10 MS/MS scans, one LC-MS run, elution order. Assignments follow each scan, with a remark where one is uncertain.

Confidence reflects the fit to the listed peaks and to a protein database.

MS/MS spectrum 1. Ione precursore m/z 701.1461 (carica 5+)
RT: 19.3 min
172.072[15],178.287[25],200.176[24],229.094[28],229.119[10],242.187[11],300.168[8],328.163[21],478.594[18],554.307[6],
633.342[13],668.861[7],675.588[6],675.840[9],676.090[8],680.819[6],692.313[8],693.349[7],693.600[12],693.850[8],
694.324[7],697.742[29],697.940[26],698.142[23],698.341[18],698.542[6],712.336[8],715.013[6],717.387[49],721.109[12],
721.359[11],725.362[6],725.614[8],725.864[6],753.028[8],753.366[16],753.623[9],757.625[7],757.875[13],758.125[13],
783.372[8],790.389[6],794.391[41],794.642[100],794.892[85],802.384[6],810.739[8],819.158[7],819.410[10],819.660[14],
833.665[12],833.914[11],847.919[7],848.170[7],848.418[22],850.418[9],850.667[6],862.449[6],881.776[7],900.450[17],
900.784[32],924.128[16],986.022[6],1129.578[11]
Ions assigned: y10^2 554.307, y12^2 +SA 633.342, y13^2 +A 668.861, y14^2 +P 717.387, y14^3 478.594, y24^3 848.418, y26^3 +GV 900.450, y27^3 +A 924.128, b2 +NG 172.072, b3 +G 229.094, b4 +V 328.163, a4 300.168, p-17^5 697.742, p-17^5 13C 697.940, p-17^5 13C2 698.142, p-17^5 13C3 698.341, y26^3 13C 900.784
Sequence: NGGVFEQAGVNFSHVHGEAMPASATAHRPELAGR (90%)
Chemical formula: C150H229N49O47S
Order not shown by the fragments: N1-G2, F5-Q7, G9-V10, N11-M20, S23-A24, T25-R34

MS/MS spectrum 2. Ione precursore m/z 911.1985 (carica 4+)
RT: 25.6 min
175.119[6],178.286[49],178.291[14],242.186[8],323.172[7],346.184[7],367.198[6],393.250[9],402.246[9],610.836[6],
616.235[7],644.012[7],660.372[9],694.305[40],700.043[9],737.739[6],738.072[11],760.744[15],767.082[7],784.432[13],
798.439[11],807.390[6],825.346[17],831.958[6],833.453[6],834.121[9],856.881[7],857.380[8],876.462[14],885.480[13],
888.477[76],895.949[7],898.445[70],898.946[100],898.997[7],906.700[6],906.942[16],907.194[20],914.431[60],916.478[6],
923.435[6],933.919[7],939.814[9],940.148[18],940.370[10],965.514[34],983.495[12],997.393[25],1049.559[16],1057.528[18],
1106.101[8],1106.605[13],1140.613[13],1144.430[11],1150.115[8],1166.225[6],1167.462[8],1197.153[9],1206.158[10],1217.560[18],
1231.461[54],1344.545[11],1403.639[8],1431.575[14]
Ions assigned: y3 +GYK 367.198, y6 +PDD 694.305, y7 +M 825.346, y8 +D 940.370, y9 +G 997.393, y10 +M[+15.9949] 1144.430, y11 +S 1231.461, y11^2 616.235, y12 +I 1344.545, y13 +S 1431.575, y16^2 +PAL 856.881, y18^2 +PG 933.919, b11^2 610.836, b12^2 +V 660.372, b16^2 888.477, b18^2 +PG 965.514, b18^3 644.012, b20^2 +PA 1049.559, b20^3 700.043, b21^2 +L 1106.101, b21^3 737.739, b23^2 +SI 1206.158, b24^3 +S 833.453, b27^3 +M[+15.9949]GD 939.814, b28^3 +M 983.495, y11-64 1167.462, b22-18^2 1140.613, b23-18^2 1197.153, p-18^4 906.700, p-17^4 906.942, internal PGPA 323.172, b21^3 13C 738.072, y16^2 13C 857.380, p-17^4 13C 907.194, b27^3 13C 940.148, b21^2 13C 1106.605
Sequence: IIAVGHQHHLNVVGWNPGPALSISM[+15.9949]GDMPDDGYK (90%)
Chemical formula: C161H245N45O48S2
Order not shown by the fragments: I1-N11, V13-N16, P17-G18, P19-A20, P29-D31, G32-K34

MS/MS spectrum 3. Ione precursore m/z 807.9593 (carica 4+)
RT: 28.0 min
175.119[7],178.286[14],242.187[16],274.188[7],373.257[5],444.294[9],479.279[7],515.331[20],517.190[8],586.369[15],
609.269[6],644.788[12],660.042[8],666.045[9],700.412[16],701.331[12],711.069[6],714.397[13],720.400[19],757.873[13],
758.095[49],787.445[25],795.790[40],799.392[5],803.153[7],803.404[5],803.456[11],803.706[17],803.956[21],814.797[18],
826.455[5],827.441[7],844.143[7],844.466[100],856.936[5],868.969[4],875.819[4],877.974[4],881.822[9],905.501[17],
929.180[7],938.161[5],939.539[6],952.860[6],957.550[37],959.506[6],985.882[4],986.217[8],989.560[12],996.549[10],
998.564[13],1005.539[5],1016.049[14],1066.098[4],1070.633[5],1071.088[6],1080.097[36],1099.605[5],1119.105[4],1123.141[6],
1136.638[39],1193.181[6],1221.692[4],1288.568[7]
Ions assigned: y1 +R 175.119, y2 +V 274.188, y3 +V 373.257, y4 +A 444.294, y5 +A 515.331, y6 +A 586.369, y7 +N 700.412, y8 +S 787.445, y9 +G 844.466, y10 +L 957.550, y10^2 479.279, y11 +L 1070.633, y20^2 1071.088, y28^3 996.549, b2 +KI 242.187, b18^2 998.564, b18^3 666.045, b19^2 +Y 1080.097, b19^3 720.400, b20^2 +L 1136.638, b20^3 758.095, b21^2 +L 1193.181, b21^3 795.790, b22^2 +G 1221.692, b22^3 814.797, b24^3 +SN 881.822, b25^3 +A 905.501, b26^3 +A 929.180, b27^3 +A 952.860, b28^3 +V 985.882, y9-18 826.455, y9-17 827.441, y10-18 939.539, b18-18^2 989.560, p-18^4 803.456, p-17^4 803.706, p-17^4 13C 803.956, b28^3 13C 986.217
Sequence: KIPAHMIIIASHRPDITTYLLGSNAAAVVR (90%)
Chemical formula: C145H242N42O39S
Order not shown by the fragments: K1-I2, P3-A10, S11-T18

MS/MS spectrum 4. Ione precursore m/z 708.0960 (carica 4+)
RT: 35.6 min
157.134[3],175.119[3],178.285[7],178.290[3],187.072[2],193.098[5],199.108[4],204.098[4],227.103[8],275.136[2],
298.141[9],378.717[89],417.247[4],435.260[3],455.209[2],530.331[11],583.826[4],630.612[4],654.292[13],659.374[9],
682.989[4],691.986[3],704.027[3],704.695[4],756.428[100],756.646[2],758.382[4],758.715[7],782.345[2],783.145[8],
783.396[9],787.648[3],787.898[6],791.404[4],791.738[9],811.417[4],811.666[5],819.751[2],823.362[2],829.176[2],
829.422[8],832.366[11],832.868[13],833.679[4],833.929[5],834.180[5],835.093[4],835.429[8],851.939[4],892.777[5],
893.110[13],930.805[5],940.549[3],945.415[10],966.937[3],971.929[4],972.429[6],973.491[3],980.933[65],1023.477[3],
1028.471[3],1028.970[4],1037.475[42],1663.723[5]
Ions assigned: y1 +R 175.119, y3 +LE 417.247, y4 +L 530.331, y5 +E 659.374, y6 +P 756.428, y6^2 378.717, y7^2 +I 435.260, y8 +A 940.549, y10^2 +PE 583.826, b15 1663.723, b15^2 832.366, b17^2 +PE 945.415, b17^3 630.612, b18^2 +A 980.933, b18^3 654.292, b19^2 +I 1037.475, b19^3 691.986, b15-18^2 823.362, b18-18^2 971.929, b18-17^2 972.429, b19-18^2 1028.471, b19-17^2 1028.970, internal TP 199.108, internal PE 227.103, internal PEA 298.141, b15^2 13C 832.868
Sequence: GPNMMIDEDTHAHLTPEAIPELLER (90%)
Chemical formula: C121H193N33O41S2
Order not shown by the fragments: G1-T15, P16-E17, L23-E24

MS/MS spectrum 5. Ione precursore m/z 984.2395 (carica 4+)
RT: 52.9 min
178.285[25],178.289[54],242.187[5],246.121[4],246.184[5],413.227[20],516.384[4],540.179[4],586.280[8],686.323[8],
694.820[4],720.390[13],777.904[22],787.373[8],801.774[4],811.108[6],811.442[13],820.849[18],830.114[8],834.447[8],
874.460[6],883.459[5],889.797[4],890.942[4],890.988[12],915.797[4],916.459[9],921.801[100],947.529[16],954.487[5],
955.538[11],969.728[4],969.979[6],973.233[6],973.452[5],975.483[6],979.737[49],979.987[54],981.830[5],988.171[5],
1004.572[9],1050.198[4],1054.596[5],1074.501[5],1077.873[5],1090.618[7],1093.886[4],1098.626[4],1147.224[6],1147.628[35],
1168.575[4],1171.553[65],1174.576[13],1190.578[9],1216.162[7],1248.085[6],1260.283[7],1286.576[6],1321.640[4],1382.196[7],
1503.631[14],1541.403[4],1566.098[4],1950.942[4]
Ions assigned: y3 +HTR 413.227, y6 +GTD 686.323, y7 +T 787.373, y8 +W 973.452, y9 +T 1074.501, y10 +P 1171.553, y10^2 586.280, y11 +D 1286.576, y13 +GC[+57.0215] 1503.631, y14^2 +H 820.849, y21^2 1190.578, y22^2 +D 1248.085, b12^2 720.390, b13^2 +D 777.904, b14^2 +I 834.447, b15^2 +L 890.988, b16^2 +I 947.529, b18^2 +LT 1054.596, b20^2 +AD 1147.628, b21^2 +H 1216.162, b21^3 811.108, b22^3 +G 830.114, b23^3 +C[+57.0215] 883.459, b24^2 +D 1382.196, b24^3 921.801, b31^3 1174.576, p-18^4 979.737, p-17^4 979.987, b21^3 13C 811.442
Sequence: RLPELMSLLRDDDILILTADHGC[+57.0215]DPTWTGTDHTR (90%)
Chemical formula: C168H269N49O56S2
Order not shown by the fragments: R1-D12, L17-T18, A19-D20, G29-D31, H32-R34

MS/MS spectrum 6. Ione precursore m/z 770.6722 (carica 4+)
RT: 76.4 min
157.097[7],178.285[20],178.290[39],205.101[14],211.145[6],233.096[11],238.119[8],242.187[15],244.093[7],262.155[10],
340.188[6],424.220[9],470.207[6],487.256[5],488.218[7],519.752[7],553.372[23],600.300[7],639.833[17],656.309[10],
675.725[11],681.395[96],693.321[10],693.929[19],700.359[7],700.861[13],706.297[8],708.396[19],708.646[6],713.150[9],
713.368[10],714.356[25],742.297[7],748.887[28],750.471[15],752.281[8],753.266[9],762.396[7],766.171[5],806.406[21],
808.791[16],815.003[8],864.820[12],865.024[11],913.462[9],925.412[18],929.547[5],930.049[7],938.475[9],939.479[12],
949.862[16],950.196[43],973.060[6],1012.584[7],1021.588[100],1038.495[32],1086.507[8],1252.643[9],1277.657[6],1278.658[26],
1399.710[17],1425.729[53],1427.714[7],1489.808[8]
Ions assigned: y5 553.372, y13^2 693.929, y14^2 +I 750.471, y16^2 +TQ 865.024, y17^2 +E 929.547, y18^2 +S 973.060, y19^2 +P 1021.588, y19^3 681.395, y23^3 808.791, y25^3 +PA 864.820, y28^3 +PSA 949.862, y29^2 +M 1489.808, b2 +TM 233.096, b5 +PSA 488.218, b7 +PA 656.309, b10 +PDG 925.412, b11 +L 1038.495, y2-18 242.187, y19-18^2 1012.584, b5-18 470.207, a2 205.101, p-18^4 766.171, internal LP 211.145, internal PSAPA 424.220, y17^2 13C 930.049, y28^3 13C 950.196
Sequence: TMPSAPAPDGLPSETQIAQSLAHLLPPVLK (90%)
Chemical formula: C138H227N35O42S
Order not shown by the fragments: P3-A5, P6-A7, P8-G10, T15-Q16, A18-L25, P26-K30

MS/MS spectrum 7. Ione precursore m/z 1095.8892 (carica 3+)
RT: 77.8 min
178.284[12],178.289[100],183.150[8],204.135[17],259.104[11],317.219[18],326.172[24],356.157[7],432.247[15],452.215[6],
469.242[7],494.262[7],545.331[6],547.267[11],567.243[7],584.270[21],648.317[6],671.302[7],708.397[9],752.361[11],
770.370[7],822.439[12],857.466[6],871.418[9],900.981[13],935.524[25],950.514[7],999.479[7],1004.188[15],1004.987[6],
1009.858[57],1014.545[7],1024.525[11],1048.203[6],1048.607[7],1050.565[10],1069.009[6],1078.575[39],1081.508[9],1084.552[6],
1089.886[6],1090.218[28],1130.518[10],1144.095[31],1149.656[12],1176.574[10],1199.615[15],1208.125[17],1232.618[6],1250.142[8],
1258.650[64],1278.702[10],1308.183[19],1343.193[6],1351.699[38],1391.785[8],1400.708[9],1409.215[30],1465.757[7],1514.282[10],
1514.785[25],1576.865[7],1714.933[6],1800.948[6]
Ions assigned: y2 +GK 204.135, y3 +I 317.219, y4 +D 432.247, y5 +I 545.331, y6 +Y 708.397, y7 +N 822.439, y8 +L 935.524, y9 +I 1048.607, y10 +T 1149.656, y11 +E 1278.702, y12 +L 1391.785, y14 +GQ 1576.865, y15^2 +H 857.466, y16 +S 1800.948, y16^2 900.981, y17^2 +V 950.514, y18^2 +Q 1014.545, y20^2 +GA 1078.575, y21^2 +M 1144.095, y22^2 +Q 1208.125, y23^2 +T 1258.650, y24^2 +V 1308.183, y25^2 +S 1351.699, y26^2 +D 1409.215, y27^2 +L 1465.757, y28^2 +P 1514.282, y28^3 1009.858, b3 +SGN 259.104, b4 +P 356.157, b5 +L 469.242, b6 +D 584.270, b7 +S 671.302, b8 +V 770.370, b9 +T 871.418, b10 +Q 999.479, b11 +M 1130.518, b21^2 1069.009, b24^2 +TIL 1232.618, y22-17^2 1199.615, y23-17^2 1250.142, y25-17^2 1343.193, y26-17^2 1400.708, b5-17 452.215, b6-17 567.243, b8-18 752.361, p-18^3 1089.886, p-17^3 1090.218, internal PLD 326.172, y28^2 13C 1514.785
Sequence: SGNPLDSVTQMGAQVSHGQLETILNYIDIGK (99%)
Chemical formula: C141H229N39O49S
Order not shown by the fragments: S1-N3, G12-A13, G18-Q19, G30-K31

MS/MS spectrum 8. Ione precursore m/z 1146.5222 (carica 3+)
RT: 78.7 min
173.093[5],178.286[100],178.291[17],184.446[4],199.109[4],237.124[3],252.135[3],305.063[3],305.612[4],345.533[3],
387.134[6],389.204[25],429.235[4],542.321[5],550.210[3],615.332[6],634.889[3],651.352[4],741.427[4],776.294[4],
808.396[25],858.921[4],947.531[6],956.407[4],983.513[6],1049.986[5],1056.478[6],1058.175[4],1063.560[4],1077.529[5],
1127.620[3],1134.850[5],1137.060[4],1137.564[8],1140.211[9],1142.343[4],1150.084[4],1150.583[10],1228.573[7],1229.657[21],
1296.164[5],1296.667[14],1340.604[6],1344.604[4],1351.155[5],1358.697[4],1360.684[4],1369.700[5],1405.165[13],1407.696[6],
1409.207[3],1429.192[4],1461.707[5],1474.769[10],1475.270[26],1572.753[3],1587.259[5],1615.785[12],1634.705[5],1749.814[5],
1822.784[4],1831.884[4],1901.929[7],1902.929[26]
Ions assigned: y6 741.427, y10 1229.657, y10^2 615.332, y11 +E 1358.697, y13 +PC[+57.0215] 1615.785, y13^2 808.396, y14^2 +T 858.921, y20^2 1228.573, b12 1340.604, b14 +M[+15.9949]F 1634.705, b16 +ST 1822.784
Sequence: NDLSYAGNFLNMM[+15.9949]FSTPC[+57.0215]EPYEVNPILER (75%) or NDLSYAGNFLNM[+15.9949]MFSTPC[+57.0215]EPYEVNPILER (15%)

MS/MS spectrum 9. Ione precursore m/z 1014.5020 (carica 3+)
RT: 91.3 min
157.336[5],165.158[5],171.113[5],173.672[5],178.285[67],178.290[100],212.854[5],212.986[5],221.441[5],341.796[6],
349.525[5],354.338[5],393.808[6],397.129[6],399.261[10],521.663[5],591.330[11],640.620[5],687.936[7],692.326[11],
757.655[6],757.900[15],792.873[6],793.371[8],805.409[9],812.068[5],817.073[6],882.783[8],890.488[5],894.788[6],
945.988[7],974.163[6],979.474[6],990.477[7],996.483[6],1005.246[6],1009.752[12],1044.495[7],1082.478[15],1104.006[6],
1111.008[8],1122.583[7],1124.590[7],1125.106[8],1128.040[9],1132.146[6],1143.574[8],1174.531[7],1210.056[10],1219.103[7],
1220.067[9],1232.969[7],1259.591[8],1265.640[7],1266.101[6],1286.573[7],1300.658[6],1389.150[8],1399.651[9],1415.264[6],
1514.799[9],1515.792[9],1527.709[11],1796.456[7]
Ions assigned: y5 591.330, y14 1514.799, y14^2 757.900, y24^3 882.783, b9 1082.478, b11 +FG 1286.573, b12 +L 1399.651, b13 +Q 1527.709, b14^2 +G 792.873, b20-18^2 1104.006, b14^2 13C 793.371, y14 13C 1515.792
Sequence: [-17.0265]-QFHQLGC[+57.0215]EVFGLQGPDIDAELIMLTAR (60%)

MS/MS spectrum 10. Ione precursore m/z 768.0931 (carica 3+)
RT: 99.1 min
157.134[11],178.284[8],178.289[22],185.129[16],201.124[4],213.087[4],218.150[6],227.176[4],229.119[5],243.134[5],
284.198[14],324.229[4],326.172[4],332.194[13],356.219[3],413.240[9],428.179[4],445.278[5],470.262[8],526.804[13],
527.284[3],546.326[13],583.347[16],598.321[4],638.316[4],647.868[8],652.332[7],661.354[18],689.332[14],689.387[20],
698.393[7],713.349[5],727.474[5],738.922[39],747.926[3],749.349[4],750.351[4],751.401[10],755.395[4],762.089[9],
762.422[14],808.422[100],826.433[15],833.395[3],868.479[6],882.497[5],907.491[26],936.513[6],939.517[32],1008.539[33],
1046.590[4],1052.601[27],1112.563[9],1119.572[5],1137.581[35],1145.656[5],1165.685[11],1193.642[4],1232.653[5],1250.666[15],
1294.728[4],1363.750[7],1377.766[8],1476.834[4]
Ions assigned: y2 +AK 218.150, y3 +N 332.194, y4 +L 445.278, y5 +T 546.326, y6 +D 661.354, y7 +F 808.422, y8 +V 907.491, y9 +T 1008.539, y10 +E 1137.581, y11 +I 1250.666, y12 +L 1363.750, y13 +I 1476.834, y13^2 738.922, b2 +AL 185.129, b3 +V 284.198, b4 +E 413.240, b5 +G 470.262, b6 +G 527.284, b7 +A 598.321, b8 +D 713.349, b9 +L 826.433, b10 +I 939.517, b11 +L 1052.601, b12 +I 1165.685, b13 +E 1294.728, y2-17 201.124, y10-18 1119.572, y11-18 1232.653, y18-18^2 936.513, b14-18 1377.766, a2 157.134, p-18^3 762.089, p-17^3 762.422, internal LI 227.176, internal VE 229.119, internal IE 243.134, internal LIE 356.219
Sequence: ALVEGGADLILIETVFDTLNAK (99%)
Chemical formula: C104H172N24O34
Order not shown by the fragments: A1-L2, A21-K22

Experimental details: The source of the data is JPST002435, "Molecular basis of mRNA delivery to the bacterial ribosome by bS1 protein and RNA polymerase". Sample origin: Escherichia coli. Sample conditions: fraction: peptide SEC fraction 6. The digest was prepared with trypsin. Acquisition: HCD on Orbitrap Fusion Lumos.